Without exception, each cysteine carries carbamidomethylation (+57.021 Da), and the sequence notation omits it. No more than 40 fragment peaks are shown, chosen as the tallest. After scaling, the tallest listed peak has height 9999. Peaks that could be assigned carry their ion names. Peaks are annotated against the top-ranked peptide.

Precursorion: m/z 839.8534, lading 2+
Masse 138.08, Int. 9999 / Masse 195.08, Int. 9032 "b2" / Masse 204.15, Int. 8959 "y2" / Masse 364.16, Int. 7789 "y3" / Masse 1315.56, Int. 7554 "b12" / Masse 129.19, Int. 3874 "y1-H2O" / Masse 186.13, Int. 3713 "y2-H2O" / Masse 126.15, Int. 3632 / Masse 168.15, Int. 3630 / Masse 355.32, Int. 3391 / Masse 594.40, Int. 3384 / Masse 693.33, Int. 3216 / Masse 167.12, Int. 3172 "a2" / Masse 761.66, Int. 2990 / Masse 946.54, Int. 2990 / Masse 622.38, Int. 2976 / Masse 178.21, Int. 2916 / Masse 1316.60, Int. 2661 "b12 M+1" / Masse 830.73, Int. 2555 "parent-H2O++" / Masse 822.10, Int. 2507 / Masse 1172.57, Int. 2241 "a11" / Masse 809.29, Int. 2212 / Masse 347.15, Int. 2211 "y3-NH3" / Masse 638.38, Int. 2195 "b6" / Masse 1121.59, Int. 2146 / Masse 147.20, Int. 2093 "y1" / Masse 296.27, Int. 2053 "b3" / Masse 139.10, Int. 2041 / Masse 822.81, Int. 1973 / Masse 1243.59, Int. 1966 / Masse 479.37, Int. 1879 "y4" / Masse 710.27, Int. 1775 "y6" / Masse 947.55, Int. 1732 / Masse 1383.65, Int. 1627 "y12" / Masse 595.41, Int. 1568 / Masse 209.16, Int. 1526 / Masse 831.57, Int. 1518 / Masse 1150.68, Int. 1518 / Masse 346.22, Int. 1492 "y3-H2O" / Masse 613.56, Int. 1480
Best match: GHTGERPYACADCGK - 99%
Modifications: only the fixed ones
Calculated mass: 1677.6988 Da
Bond coverage: 8 of 14
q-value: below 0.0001
Protein match: Zinc finger protein 668 (ZNF668, Q96K58)
Order not fixed by the main ion series: G1-H2, G4-R6, P7-A9, C10-A11

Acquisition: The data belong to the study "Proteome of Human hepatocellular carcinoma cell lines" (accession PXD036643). Sample: Homo sapiens. Sample details: run type: fraction series; strain: HCCLM3; material: cultured cells; health: hepatocellular carcinoma; medium: DMEM with 10% fetal bovine serum; extract: whole-cell lysate tryptic peptides, high-pH reversed-phase fractionated; fraction: 1. The protease used was trypsin. MS2 spectra: HCD, acquired on Q Exactive HF. Fragment masses are of low resolution, good to about 0.5 m/z.